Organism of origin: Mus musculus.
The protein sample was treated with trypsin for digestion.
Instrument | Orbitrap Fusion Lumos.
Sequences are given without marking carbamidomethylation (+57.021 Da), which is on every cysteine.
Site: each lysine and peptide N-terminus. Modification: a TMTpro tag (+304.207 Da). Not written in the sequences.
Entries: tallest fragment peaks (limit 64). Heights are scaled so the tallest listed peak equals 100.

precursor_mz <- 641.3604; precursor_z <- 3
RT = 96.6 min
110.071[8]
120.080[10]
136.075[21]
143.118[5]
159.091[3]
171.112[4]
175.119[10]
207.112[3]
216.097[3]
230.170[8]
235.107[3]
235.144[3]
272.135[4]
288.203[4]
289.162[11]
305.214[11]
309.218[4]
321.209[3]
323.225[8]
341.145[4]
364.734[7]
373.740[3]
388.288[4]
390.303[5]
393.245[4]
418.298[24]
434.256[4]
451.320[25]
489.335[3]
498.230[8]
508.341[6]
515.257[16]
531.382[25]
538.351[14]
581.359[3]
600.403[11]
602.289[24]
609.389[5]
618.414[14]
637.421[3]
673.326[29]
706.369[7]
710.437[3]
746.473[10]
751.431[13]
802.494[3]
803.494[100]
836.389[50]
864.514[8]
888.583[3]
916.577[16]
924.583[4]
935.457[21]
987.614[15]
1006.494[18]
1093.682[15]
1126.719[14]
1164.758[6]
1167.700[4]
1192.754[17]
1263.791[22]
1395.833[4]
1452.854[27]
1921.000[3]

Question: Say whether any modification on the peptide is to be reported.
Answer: No, none to report.

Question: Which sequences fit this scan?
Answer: LLSQGLAVYASPENR
Confidence in the match: 99%

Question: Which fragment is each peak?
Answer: 136.075 [imm Y], 143.118 [GL-CO internal], 171.112 [GL internal], 175.119 [y(1)], 207.112 [YA-CO internal], 216.097 [SQ internal], 235.107 [YA internal], 272.135 [y(2)-NH3], 289.162 [y(2)], 305.214 [cleaved tag], 341.145 [PEN internal], 390.303 [a(1)], 418.298 [b(1)], 498.230 [y(4)-NH3], 515.257 [y(4)], 531.382 [b(2)], 600.403 [b(3)-H2O], 602.289 [y(5)], 618.414 [b(3)], 673.326 [y(6)], 746.473 [b(4)], 803.494 [b(5)], 836.389 [y(7)], 888.583 [a(6)], 916.577 [b(6)], 935.457 [y(8)], 987.614 [b(7)], 1006.494 [y(9)]
Likely also present: KADIGVAMGIVGSDVSK [z=4] - 451.320 [y(1)], 538.351 [y(2)], 637.421 [y(3)], 1093.682 [b(5)], 1192.754 [b(6)], 1263.791 [b(7)]